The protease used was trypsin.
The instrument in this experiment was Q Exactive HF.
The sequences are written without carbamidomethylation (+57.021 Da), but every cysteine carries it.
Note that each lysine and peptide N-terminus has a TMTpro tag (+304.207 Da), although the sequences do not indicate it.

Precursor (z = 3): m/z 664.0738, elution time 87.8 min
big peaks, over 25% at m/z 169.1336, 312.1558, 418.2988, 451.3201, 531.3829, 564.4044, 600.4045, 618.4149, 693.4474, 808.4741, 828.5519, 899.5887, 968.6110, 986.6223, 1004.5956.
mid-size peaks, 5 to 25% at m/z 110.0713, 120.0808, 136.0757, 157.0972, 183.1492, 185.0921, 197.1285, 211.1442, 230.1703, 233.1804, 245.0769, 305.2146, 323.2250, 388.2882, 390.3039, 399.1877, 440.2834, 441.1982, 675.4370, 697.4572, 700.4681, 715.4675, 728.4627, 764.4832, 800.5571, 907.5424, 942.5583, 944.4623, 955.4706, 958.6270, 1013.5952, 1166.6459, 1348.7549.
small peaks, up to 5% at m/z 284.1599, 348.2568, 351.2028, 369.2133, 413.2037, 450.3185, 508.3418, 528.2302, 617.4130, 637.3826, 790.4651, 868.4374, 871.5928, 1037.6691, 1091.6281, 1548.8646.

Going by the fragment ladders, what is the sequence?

The neutral mass is 1989.200 Da for the 3+ precursor at m/z 664.0738.

The y series goes from the C-terminus, and its starting value is water plus a proton (19.018):
y1 451.3201: +432.3023 = K(+304.21)
y2 564.4044: +113.0843 = L/I
y3 693.4474: +129.0430 = E
y4 808.4741: +115.0267 = D
y5 907.5424: +99.0683 = V
y6 1004.5956: +97.0532 = P
y7 1091.6281: +87.0325 = S
Subtracting the last y ion from MH+: 898.58 = a stretch of undetermined residues

b series read N-terminus first; origin at a proton (1.007):
b1 418.2988: +417.2915 = L/I with the terminal +304.21
b2 531.3829: +113.0841 = L/I
b3 618.4149: +87.0320 = S
b4 715.4675: +97.0526 = P
b5 828.5519: +113.0844 = L/I
b6 899.5887: +71.0368 = A
b7 986.6223: +87.0336 = S

LISPLASPVDEIK matches; calculated mass 1989.201 Da. These steps cannot tell L from I.

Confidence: 99%
Annotation:
451.3201	y1
564.4044	y2
693.4474	y3
808.4741	y4
907.5424	y5
1004.5956	y6
1091.6281	y7
418.2988	b1
531.3829	b2
618.4149	b3
715.4675	b4
828.5519	b5
899.5887	b6
986.6223	b7
675.4370	y3-H2O
790.4651	y4-H2O
600.4045	b3-H2O
697.4572	b4-H2O
968.6110	b7-H2O
390.3039	a1
800.5571	a5
871.5928	a6
958.6270	a7
157.0972	SP-CO internal
169.1336	PV-CO internal
183.1492	PL-CO internal
185.0921	SP internal
197.1285	PV internal
211.1442	PL internal
245.0769	DE internal
284.1599	SPV internal
312.1558	PVD internal
369.2133	SPLA internal
399.1877	SPVD internal
441.1982	PVDE internal
305.2146	tag ion